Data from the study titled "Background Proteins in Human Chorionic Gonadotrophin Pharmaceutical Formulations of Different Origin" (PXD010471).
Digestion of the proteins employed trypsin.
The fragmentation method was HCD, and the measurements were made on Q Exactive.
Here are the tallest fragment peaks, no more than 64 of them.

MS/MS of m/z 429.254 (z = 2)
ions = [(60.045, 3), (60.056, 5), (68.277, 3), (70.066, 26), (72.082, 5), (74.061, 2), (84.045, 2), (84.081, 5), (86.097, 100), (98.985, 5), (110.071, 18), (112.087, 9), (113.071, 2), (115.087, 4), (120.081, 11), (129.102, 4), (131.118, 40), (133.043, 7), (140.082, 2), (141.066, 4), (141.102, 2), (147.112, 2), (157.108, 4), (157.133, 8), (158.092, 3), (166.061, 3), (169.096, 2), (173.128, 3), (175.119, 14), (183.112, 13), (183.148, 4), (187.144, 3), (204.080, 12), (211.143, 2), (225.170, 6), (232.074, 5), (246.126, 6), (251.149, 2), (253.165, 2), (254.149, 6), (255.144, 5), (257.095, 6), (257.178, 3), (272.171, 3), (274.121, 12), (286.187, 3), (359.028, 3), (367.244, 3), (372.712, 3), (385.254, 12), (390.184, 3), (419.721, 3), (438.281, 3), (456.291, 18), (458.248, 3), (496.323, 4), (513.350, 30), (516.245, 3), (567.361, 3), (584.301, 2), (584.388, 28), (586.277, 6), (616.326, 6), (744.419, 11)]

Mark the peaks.
mz,ion
147.112,y(1)
513.350,y(4)
257.178,y(4)²⁺
584.388,y(5)
744.419,y(6)
372.712,y(6)²⁺
274.121,b(2)
129.102,y(1)-H2O
286.187,y(2)-NH3
496.323,y(4)-NH3
567.361,y(5)-NH3
246.126,a(2)
141.102,internal AP-CO
169.096,internal AP
183.148,internal PL-CO
204.080,internal C[+57.0215]A-CO
211.143,internal PL
232.074,internal C[+57.0215]A
367.244,internal PLR
438.281,internal APLR
70.066,Imm-P
84.081,Imm-K-NH3
86.097,Imm-L/I
112.087,Imm-R-NH3
133.043,Imm-C(cam)

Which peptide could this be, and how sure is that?
1. LC[+57.0215]APLRK [fairly confident]

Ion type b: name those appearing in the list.
b2.

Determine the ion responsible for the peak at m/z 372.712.
The ion observed at m/z 372.712 is y(6)²⁺. It represents the last 6 residues (CAPLRK), charge 2+.

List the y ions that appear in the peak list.
y1, y4, y5 and y6.